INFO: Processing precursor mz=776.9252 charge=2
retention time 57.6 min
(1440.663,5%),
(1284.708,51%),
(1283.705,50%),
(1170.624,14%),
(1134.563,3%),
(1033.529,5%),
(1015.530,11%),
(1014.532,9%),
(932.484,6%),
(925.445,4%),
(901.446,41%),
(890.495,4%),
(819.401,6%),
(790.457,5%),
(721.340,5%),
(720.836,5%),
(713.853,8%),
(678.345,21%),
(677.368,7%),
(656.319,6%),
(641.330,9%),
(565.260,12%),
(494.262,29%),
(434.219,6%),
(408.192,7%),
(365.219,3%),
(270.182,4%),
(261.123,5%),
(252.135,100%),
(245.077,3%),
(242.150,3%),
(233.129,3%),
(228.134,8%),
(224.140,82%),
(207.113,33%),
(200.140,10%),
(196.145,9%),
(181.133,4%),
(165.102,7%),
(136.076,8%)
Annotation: y4 = 494.262; y5 = 641.330; y7 = 901.446; y8 = 1014.532; y10 = 1170.624; y11 = 1283.705; b2-H2O = 252.135; b3-H2O = 365.219; a2 = 242.150; int PY-CO = 233.129; int PY = 261.123; int IGV = 270.182; int PYF = 408.192; Imm-Y = 136.076; y8 iso1 = 1015.530; y11 iso1 = 1284.708
Ranked matches:
#1 [Acetyl]-NIIGVIPYFPYSK (0.99)
Calculated monoisotopic mass: 1551.8337 Da
Precursor mass error: +1.4 ppm
Bond coverage: 6 of 12
Protein: Phosphoribosyl pyrophosphate synthase-associated protein 1 (PRPSAP1, Q14558)
Position in protein: 91-103
Protein's organism: Homo sapiens
Measured neutral mass: 1551.836 Da
Stretches of unproven order: N1-I2, G4-V5, P7-Y8, P10-K13

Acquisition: This one is from Homo sapiens. Digestion enzyme: trypsin. Precursors were fragmented using HCD.